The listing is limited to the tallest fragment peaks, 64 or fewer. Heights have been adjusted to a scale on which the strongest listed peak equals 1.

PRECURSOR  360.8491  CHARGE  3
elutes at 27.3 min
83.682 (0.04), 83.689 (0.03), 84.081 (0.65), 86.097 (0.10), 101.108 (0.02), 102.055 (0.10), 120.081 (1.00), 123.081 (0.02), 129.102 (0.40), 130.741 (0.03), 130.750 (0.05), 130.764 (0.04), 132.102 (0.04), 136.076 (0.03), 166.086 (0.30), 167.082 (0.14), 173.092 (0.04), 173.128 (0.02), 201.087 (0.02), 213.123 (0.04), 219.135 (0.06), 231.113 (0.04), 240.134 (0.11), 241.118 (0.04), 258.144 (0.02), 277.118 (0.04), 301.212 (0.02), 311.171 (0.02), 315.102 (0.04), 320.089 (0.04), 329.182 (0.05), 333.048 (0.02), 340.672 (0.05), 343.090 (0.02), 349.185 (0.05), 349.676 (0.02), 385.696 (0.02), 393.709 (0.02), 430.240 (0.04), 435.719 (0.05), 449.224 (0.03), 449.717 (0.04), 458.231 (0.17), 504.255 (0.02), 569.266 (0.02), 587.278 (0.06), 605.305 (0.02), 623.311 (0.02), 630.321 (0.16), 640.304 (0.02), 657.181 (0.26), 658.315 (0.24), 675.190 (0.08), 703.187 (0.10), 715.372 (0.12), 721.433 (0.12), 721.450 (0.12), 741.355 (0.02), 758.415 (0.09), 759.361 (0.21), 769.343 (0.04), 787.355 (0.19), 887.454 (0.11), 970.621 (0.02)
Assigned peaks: y(1) +F (166.086) | y(5) (623.311) | b(2) +KE (258.144) | b(3) +A (329.182) | b(6) +ETR (715.372) | b(7)(2+) +A (393.709) | y(2)-H2O (277.118) | y(4)-H2O (504.255) | y(5)-H2O (605.305) | b(2)-H2O (240.134) | b(2)-NH3 (241.118) | b(3)-H2O (311.171) | b(6)-H2O(2+) (349.185) | b(6)-NH3(2+) (349.676) | b(8)-H2O(2+) (449.224) | b(8)-NH3(2+) (449.717) | a(1) (101.108) | imm(K-NH3) (84.081) | imm(E) (102.055) | imm(F) (120.081)
Putative IDs:
* KEAETRAEF	0.99
Modifications: none
Calculated mass: 1079.5247 Da
Error: +0.7 ppm
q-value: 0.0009

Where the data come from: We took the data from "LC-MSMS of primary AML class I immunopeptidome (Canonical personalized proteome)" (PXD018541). The sample comes from Homo sapiens. About 98 million thawed leukemic blasts were snap-frozen. MHC class I peptides were immunopurified and analysed by label-free LC-MS/MS on a Q Exactive HF, mostly in two technical replicates per sample. Conditions of this sample: material: leukemic blasts; clinical group: acute myeloid leukemia; extract: MHC class I peptides. The peptides were measured without protease digestion. Instrument | Q Exactive HF.